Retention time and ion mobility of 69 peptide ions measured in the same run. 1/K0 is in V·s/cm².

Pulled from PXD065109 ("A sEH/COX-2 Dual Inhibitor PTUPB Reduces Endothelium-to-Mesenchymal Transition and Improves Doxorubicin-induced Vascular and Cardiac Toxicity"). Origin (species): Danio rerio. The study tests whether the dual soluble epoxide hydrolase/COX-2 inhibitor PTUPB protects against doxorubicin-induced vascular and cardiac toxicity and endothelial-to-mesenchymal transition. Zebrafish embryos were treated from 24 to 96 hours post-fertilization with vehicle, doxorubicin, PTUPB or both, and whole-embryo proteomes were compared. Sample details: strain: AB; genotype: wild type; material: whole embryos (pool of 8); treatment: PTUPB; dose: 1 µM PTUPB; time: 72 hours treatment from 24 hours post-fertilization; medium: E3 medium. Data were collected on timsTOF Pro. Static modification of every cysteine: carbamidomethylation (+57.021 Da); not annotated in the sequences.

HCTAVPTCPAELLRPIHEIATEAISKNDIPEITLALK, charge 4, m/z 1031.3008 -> 1/K0 1.089, RT 69.6 min
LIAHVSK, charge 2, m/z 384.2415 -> 1/K0 0.746, RT 19.6 min
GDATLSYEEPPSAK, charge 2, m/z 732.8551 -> 1/K0 0.951, RT 40.8 min
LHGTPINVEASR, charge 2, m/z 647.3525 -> 1/K0 0.927, RT 26.8 min
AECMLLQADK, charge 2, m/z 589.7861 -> 1/K0 0.873, RT 31.7 min
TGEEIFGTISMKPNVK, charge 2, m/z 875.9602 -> 1/K0 1.131, RT 67.7 min
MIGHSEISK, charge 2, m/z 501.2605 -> 1/K0 0.827, RT 20.5 min
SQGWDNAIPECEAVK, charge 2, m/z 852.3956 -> 1/K0 1.023, RT 51.0 min
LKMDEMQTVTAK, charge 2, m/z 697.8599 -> 1/K0 0.951, RT 62.9 min
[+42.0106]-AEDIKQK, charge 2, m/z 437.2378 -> 1/K0 0.765, RT 19.2 min
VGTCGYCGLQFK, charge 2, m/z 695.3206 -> 1/K0 0.943, RT 55.8 min
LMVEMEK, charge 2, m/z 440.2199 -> 1/K0 0.755, RT 29.3 min
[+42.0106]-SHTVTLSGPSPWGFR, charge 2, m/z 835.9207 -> 1/K0 1.036, RT 67.0 min
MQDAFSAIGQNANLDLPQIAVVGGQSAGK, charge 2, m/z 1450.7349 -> 1/K0 1.356, RT 66.3 min
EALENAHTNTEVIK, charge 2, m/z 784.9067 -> 1/K0 1.009, RT 25.7 min
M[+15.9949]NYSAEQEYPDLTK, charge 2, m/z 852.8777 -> 1/K0 1.040, RT 44.1 min
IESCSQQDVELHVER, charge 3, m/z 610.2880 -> 1/K0 0.838, RT 58.0 min
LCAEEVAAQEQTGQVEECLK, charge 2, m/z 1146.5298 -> 1/K0 1.193, RT 48.2 min
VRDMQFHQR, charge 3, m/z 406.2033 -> 1/K0 0.706, RT 20.0 min
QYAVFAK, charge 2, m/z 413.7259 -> 1/K0 0.752, RT 54.5 min
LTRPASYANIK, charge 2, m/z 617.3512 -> 1/K0 0.903, RT 62.7 min
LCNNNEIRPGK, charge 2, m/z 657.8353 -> 1/K0 0.918, RT 20.0 min
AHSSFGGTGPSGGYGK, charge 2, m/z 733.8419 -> 1/K0 0.954, RT 22.1 min
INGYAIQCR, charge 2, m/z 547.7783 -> 1/K0 0.838, RT 26.3 min
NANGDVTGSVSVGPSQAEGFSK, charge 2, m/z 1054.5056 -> 1/K0 1.124, RT 44.6 min
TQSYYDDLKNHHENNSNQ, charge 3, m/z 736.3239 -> 1/K0 0.857, RT 23.8 min
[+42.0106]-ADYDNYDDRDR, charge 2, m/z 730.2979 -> 1/K0 0.985, RT 24.2 min
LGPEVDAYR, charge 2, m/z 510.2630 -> 1/K0 0.811, RT 50.0 min
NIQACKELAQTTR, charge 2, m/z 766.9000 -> 1/K0 1.014, RT 25.0 min
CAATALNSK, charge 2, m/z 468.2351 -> 1/K0 0.779, RT 18.9 min
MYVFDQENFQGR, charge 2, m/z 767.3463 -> 1/K0 0.999, RT 57.7 min
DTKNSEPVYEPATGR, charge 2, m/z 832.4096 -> 1/K0 0.999, RT 24.3 min
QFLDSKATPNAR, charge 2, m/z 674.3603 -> 1/K0 0.918, RT 25.4 min
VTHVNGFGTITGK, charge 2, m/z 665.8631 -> 1/K0 0.927, RT 29.3 min
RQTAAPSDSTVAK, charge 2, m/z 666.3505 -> 1/K0 0.905, RT 18.0 min
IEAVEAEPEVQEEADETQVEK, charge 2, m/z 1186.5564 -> 1/K0 1.181, RT 44.4 min
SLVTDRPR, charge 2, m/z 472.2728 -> 1/K0 0.811, RT 20.9 min
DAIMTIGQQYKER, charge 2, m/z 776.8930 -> 1/K0 1.057, RT 62.8 min
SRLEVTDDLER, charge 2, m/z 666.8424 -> 1/K0 0.937, RT 62.7 min
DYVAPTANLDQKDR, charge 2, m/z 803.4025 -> 1/K0 1.050, RT 56.6 min
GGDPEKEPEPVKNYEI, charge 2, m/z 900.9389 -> 1/K0 1.075, RT 62.5 min
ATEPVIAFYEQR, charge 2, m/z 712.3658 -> 1/K0 0.956, RT 60.7 min
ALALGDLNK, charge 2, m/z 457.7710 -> 1/K0 0.783, RT 34.2 min
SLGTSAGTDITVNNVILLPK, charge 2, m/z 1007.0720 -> 1/K0 1.149, RT 67.0 min
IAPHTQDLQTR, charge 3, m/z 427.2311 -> 1/K0 0.702, RT 21.6 min
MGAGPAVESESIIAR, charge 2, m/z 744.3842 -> 1/K0 0.984, RT 55.8 min
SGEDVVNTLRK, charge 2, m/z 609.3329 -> 1/K0 0.886, RT 26.3 min
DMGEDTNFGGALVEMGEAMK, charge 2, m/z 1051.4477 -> 1/K0 1.152, RT 66.4 min
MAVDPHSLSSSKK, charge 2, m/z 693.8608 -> 1/K0 0.947, RT 23.8 min
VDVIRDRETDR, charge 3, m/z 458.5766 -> 1/K0 0.723, RT 21.0 min
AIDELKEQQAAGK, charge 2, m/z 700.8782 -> 1/K0 0.961, RT 22.6 min
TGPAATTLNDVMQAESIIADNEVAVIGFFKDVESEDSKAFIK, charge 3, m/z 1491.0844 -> 1/K0 1.320, RT 69.4 min
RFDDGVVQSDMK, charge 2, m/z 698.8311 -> 1/K0 0.939, RT 61.1 min
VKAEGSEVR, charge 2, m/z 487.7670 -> 1/K0 0.798, RT 15.6 min
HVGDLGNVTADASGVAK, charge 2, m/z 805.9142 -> 1/K0 1.034, RT 60.1 min
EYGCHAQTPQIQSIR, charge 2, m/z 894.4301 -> 1/K0 1.068, RT 60.3 min
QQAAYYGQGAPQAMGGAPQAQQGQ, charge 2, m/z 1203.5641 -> 1/K0 1.187, RT 32.5 min
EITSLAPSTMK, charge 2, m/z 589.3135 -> 1/K0 0.863, RT 53.2 min
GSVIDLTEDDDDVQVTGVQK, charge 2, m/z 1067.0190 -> 1/K0 1.163, RT 54.1 min
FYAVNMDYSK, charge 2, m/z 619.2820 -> 1/K0 0.909, RT 55.6 min
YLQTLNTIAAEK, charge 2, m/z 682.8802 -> 1/K0 0.955, RT 56.6 min
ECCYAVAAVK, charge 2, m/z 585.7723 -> 1/K0 0.937, RT 27.4 min
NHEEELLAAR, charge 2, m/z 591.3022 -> 1/K0 0.935, RT 25.8 min
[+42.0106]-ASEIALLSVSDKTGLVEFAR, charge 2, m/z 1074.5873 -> 1/K0 1.256, RT 67.7 min
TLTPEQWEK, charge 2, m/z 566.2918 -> 1/K0 0.855, RT 31.5 min
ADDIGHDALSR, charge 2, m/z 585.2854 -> 1/K0 0.896, RT 23.3 min
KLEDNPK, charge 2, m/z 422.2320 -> 1/K0 0.747, RT 2.2 min
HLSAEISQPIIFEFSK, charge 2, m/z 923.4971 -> 1/K0 1.095, RT 68.1 min
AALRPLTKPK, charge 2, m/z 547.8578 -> 1/K0 0.884, RT 21.8 min